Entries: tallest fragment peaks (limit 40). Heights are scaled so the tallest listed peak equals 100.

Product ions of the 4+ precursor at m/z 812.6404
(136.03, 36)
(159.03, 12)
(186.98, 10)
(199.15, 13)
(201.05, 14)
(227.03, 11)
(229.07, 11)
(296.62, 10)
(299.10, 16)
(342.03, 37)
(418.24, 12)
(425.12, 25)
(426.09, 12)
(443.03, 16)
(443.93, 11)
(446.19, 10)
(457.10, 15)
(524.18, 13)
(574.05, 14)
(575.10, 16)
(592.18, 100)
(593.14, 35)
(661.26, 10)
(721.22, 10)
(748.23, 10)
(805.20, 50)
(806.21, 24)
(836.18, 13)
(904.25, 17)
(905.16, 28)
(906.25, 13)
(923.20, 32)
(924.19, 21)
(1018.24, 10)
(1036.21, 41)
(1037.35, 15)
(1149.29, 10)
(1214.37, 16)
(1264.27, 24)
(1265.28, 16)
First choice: KGEFSGDDSLLDLDPEDTVFYVGGVPSNFK
Match confidence: 90%
Next best: -
Theoretical neutral mass: 3246.5245 Da
Mass error: +2.5 ppm
Backbone bonds with an ion: 10 of 29
Protein: Laminin subunit alpha-4 (LAMA4, Q16363)
Protein positions: 963-992
Measured neutral mass: 3246.532 Da
Order not fixed by the main ion series: K1-D7, D12-V19, F20-Y21, G24-V25, P26-K30
Peak annotations:
y5	592.18
y5 2+	296.62
y7	748.23
y8	805.20
y9	904.25
y11	1214.37
b7	721.22
b8	836.18
b9	923.20
b10	1036.21
b11	1149.29
y5-H2O	574.05
b9-H2O	905.16
b10-H2O	1018.24
y5-NH3 or b11 2+	575.10
b12 or y23 2+	1264.27
Imm-Y	136.03
y5 isotope	593.14
y8 isotope	806.21
b9-H2O isotope	906.25
b9 isotope	924.19
b10 isotope	1037.35

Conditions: The analysed material came from Homo sapiens. Experimental condition: run type: fraction series; material: subcutaneous adipose tissue; fraction: gel slice 1. Protein digestion was performed with trypsin. The experiment used Orbitrap Fusion Lumos as its mass spectrometer. Expect fragment mass errors of up to 0.5 m/z.